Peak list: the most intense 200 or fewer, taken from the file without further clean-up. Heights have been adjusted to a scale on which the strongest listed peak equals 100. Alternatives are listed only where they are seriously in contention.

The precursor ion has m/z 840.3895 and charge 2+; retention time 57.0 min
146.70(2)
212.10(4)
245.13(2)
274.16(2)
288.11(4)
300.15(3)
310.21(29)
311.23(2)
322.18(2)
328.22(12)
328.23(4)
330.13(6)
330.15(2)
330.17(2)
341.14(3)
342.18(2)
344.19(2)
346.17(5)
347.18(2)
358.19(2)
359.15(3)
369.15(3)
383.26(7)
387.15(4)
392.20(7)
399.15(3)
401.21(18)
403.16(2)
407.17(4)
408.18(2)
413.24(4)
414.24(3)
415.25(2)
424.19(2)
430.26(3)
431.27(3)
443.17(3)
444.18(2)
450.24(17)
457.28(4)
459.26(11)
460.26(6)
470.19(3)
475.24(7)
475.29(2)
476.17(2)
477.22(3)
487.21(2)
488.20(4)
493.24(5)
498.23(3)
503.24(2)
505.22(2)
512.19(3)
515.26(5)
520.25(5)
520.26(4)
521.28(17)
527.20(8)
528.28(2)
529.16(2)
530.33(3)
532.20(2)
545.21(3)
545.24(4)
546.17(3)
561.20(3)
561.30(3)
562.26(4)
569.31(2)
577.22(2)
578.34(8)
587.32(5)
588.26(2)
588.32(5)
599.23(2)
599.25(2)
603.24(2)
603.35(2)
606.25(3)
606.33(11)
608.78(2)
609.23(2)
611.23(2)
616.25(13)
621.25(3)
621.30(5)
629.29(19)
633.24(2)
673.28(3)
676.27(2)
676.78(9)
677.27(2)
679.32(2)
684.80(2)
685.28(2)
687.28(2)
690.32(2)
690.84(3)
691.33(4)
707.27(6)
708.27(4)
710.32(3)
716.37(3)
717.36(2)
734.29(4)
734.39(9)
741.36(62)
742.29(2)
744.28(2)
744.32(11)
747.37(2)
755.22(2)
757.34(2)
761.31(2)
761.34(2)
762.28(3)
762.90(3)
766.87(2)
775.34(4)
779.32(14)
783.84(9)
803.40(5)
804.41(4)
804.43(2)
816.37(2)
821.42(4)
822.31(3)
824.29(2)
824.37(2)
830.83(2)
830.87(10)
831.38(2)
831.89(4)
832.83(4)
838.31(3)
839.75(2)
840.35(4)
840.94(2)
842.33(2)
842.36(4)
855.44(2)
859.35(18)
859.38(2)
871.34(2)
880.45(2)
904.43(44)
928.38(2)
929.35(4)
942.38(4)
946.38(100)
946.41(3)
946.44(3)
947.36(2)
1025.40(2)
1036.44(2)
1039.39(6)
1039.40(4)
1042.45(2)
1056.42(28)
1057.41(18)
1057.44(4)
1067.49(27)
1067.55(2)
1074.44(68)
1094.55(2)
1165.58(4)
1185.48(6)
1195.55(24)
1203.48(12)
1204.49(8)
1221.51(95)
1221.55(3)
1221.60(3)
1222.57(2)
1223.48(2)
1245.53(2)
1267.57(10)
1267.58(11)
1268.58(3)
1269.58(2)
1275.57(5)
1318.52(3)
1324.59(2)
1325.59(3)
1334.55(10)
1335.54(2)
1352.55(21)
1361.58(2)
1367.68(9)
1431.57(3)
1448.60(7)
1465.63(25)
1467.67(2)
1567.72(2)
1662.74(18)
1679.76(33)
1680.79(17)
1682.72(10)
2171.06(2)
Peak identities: 401.21 [y3 +PER] | 515.26 [y4 +N] | 629.29 [y5 +N] | 744.32 [y6 +D] | 859.35 [y7 +D] | 946.38 [y8 +S] | 1074.44 [y9 +Q] | 1221.51 [y10 +F] | 1352.55 [y11 +M] | 676.78 [y11^2] | 1465.63 [y12 +L] | 783.84 [y13^2 +T] | 328.22 [b3 +LTL] | 459.26 [b4 +M] | 606.33 [b5 +F] | 734.39 [b6 +Q] | 821.42 [b7 +S] | 498.23 [y4-NH3] | 842.33 [y7-NH3] | 929.35 [y8-NH3] | 1448.60 [y12-NH3] | 775.34 [y13-NH3^2] | 310.21 [b3-H2O] | 588.32 [b5-H2O] | 716.37 [b6-H2O] | 717.36 [b6-NH3] | 803.40 [b7-H2O] | 578.34 [a5] | 1679.76 [prec] | 212.10 [int. NP] | 245.13 [int. LM] | 341.14 [int. NPE] | 407.17 [int. MFQ] | 493.24 [int. TLMF] | 460.26 [b4+i] | 677.27 [y11^2+i] | 804.41 [b7-H2O+i]
Assignment: LTLMFQSDDNNPER
Reliability: secure, 99%
Modifications: none; Molecular formula: C70H110N20O26S; Monoisotopic mass: 1678.7621 Da; Mass error: +1.4 ppm; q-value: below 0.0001; Observed mass: 1678.764 Da; Order taken from the database: P12-R14

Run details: Protease used: trypsin. Measurements were performed with timsTOF Pro as the instrument.